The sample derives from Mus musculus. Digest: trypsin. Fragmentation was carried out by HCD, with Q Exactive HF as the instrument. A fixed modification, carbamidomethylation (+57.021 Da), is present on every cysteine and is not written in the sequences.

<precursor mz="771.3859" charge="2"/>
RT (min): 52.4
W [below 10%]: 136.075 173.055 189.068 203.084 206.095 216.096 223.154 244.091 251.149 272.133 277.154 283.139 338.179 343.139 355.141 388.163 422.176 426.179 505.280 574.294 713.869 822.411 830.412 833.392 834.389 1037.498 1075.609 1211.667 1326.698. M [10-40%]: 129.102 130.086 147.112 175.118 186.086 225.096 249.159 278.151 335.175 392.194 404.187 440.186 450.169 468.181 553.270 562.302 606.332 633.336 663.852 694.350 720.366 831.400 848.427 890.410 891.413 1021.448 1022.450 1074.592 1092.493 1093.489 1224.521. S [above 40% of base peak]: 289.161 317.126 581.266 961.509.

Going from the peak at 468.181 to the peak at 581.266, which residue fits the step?
The gap amounts to 113.085; the matching residue is leucine or isoleucine (L/I) at residue mass 113.084.

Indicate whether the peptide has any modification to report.
No.

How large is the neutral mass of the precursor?
Mass (neutral) 1540.757 Da, computed as (m/z − 1.00728) × 2.

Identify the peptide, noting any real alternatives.
DGASHLIQSAGLGGMK (99%)

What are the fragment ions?
147.112 is y1 +K | 278.151 is y2 +M | 335.175 is y3 +G | 392.194 is y4 +G | 505.280 is y5 +L | 562.302 is y6 +G | 633.336 is y7 +A | 720.366 is y8 +S | 848.427 is y9 +Q | 961.509 is y10 +I | 1074.592 is y11 +L | 606.332 is y12++ +H | 713.869 is y15++ +GAS | 173.055 is b2 +DG | 244.091 is b3 +A | 468.181 is b5 +SH | 581.266 is b6 +L | 694.350 is b7 +I | 822.411 is b8 +Q | 1037.498 is b11 +SAG | 129.102 is y1-H2O | 130.086 is y1-NH3 | 830.412 is y9-H2O | 831.400 is y9-NH3 | 450.169 is b5-H2O | 216.096 is a3 | 440.186 is a5 | 553.270 is a6 | 189.068 is internal-GM | 223.154 is internal-HL-CO | 225.096 is internal-SH | 251.149 is internal-HL | 338.179 is internal-SHL

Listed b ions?
b2, b3, b5, b6, b7, b8 and b11.

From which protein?
Solute carrier family 12 member 7 (Slc12a7, Q9WVL3), residues 772 to 787.

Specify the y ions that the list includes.
y1, y2, y3, y4, y5, y6, y7, y8, y9, y10, y11, y12 and y15.

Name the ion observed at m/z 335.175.
The ion observed at m/z 335.175 is y3. It represents the last 3 residues (GMK), charge 1+.